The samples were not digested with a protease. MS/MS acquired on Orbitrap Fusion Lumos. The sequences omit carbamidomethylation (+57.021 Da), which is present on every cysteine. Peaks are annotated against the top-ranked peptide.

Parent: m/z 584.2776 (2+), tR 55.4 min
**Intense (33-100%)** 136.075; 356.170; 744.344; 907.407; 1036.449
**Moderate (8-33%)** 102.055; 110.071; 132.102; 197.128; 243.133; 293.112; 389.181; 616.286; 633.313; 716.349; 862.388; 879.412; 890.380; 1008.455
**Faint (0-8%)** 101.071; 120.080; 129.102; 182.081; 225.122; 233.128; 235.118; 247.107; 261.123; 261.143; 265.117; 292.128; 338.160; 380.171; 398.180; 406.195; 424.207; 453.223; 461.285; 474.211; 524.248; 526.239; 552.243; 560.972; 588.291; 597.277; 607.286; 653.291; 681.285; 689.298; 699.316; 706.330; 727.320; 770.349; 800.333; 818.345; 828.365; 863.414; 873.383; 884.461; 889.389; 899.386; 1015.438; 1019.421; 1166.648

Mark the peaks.
| m/z | ion |
|---|---|
| 132.102 | y1+ |
| 261.143 | y2+ |
| 424.207 | y3+ |
| 356.170 | b3+ |
| 453.223 | b4+ |
| 616.286 | b5+ |
| 744.344 | b6+ |
| 907.407 | b7+ |
| 1036.449 | b8+ |
| 243.133 | y2-H2O+ |
| 406.195 | y3-H2O+ |
| 338.160 | b3-H2O+ |
| 727.320 | b6-NH3+ |
| 889.389 | b7-H2O+ |
| 890.380 | b7-NH3+ |
| 1019.421 | b8-NH3+ |
| 588.291 | a5+ |
| 716.349 | a6+ |
| 879.412 | a7+ |
| 1008.455 | a8+ |
| 233.128 | int(PY-CO) |
| 235.118 | int(HP) |
| 261.123 | int(PY) |
| 265.117 | int(YE-CO) |
| 292.128 | int(YQ) |
| 293.112 | int(YE) |
| 389.181 | int(PYQ) |
| 398.180 | int(HPY) |
| 526.239 | int(HPYQ) |
| 552.243 | int(PYQY) |
| 681.285 | int(PYQYE) |
| 101.071 | Imm-Q |
| 102.055 | Imm-E |
| 110.071 | Imm-H |
| 120.080 | Imm-F |
| 136.075 | Imm-Y |

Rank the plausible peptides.
* FAHPYQYEL: 0.99

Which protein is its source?
Exosome complex component 10 (EXOSC10, Q01780, Homo sapiens), residues 254 to 262.

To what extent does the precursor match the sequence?
The error is +0.8 ppm relative to the theoretical m/z of 584.2771.

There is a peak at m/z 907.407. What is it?
m/z 907.407 corresponds to b7+, i.e. the first 7 residues (FAHPYQY), charge 1+.